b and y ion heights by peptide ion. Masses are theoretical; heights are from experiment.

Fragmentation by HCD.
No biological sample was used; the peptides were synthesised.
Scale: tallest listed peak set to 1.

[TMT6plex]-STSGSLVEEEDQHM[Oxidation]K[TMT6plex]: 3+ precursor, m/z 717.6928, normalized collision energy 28
317.20,0.10 b(1)
330.69,1.00 y(3)^2+
376.28,0.84 y(1)
394.72,0.55 y(4)^2+
452.23,0.42 y(5)^2+
505.28,0.10 b(3)
516.75,0.55 y(6)^2+
523.31,0.77 y(2)
562.30,0.06 b(4)
581.27,0.45 y(7)^2+
645.80,0.19 y(8)^2+
649.34,0.29 b(5)
660.37,0.58 y(3)
695.33,0.16 y(9)^2+
751.87,0.06 y(10)^2+
762.42,0.65 b(6)
788.43,0.13 y(4)
814.88,0.77 b(13)^2+
861.49,0.71 b(7)
888.40,0.35 b(14)^2+
903.46,0.13 y(5)
990.53,0.42 b(8)
1032.50,0.06 y(6)
1119.57,0.23 b(9)
1248.62,0.16 b(10)
1290.58,0.06 y(8)
1363.64,0.35 b(11)
1491.70,0.16 b(12)

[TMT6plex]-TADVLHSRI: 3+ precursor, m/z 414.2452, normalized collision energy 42
256.65,0.07 y(4)^2+
288.20,0.02 y(2)
331.22,0.10 b(1)
375.24,0.14 y(3)
402.26,0.14 b(2)
477.27,0.03 b(7)^2+
512.29,0.23 y(4)
517.28,1.00 b(3)
616.35,0.07 b(4)
625.38,0.04 y(5)

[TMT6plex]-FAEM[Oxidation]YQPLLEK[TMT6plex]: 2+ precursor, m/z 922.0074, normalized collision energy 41
376.28,0.79 y(1)
377.24,0.74 b(1)
448.28,0.59 b(2)
505.32,0.43 y(2)
560.33,0.01 y(7)^2+
577.32,1.00 b(3)
618.40,0.37 y(3)
724.35,0.14 b(4)
731.49,0.09 y(4)
828.54,0.79 y(5)
887.42,0.03 b(5)
956.60,0.03 y(6)
1015.48,0.06 b(6)
1119.66,0.06 y(7)

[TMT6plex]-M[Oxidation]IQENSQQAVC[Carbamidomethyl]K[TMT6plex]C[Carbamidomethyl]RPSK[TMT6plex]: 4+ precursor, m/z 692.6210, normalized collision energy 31
377.21,0.19 b(1)
438.75,0.10 y(5)^2+
465.27,0.05 y(7)^3+
490.29,0.19 b(2)
498.29,0.05 y(8)^3+
521.97,0.14 y(9)^3+
560.36,0.29 y(3)
564.65,0.24 y(10)^3+
607.34,0.14 y(11)^3+
617.38,0.14 y(6)^2+
618.35,0.24 b(3)
636.35,0.19 y(12)^3+
674.36,0.38 y(13)^3+
697.39,0.52 y(7)^2+
717.38,0.05 y(14)^3+
736.71,0.29 b(14)^3+
746.93,0.67 y(8)^2+
760.06,0.14 y(15)^3+
782.45,1.00 y(9)^2+
797.76,0.43 y(16)^3+
846.48,0.86 y(10)^2+
861.43,0.24 b(5)
876.49,0.10 y(5)
910.51,0.24 y(11)^2+
948.47,0.19 b(6)
954.02,0.14 y(12)^2+
1011.04,0.10 y(13)^2+
1075.56,0.05 y(14)^2+
1076.52,0.14 b(7)